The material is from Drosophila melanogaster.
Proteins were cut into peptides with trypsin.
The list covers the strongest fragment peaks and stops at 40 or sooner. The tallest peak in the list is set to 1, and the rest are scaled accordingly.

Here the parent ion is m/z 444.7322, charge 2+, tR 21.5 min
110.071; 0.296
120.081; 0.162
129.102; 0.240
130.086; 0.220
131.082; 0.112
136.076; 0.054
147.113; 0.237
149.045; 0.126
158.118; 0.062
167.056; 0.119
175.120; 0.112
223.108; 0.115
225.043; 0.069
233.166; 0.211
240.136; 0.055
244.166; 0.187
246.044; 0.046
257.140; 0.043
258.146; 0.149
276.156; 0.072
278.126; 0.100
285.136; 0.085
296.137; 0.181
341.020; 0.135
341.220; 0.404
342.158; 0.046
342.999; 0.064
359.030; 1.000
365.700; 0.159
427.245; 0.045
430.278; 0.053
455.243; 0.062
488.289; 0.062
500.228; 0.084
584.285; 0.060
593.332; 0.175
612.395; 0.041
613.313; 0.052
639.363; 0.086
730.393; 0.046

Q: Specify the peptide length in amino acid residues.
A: The peptide has 8 residues.

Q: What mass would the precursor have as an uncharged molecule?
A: That works out to 887.450 Da: (m/z − 1.00728) × 2.

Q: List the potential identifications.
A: SAHFGLEK
Match probability: 0.99

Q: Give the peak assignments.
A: 110.071 (imm H), 129.102 (y1-H2O+), 147.113 (y1+), 130.086 (y1-NH3+), 296.137 (b3+), 593.332 (y5+), 120.081 (imm F), 365.700 (y6++), 258.146 (y2-H2O+), 131.082 (a2+), 278.126 (b3-H2O+), 500.228 (b5+), 276.156 (y2+), 455.243 (int(HFGL)), 613.313 (b6+), 730.393 (y6+), 342.158 (int(HFG))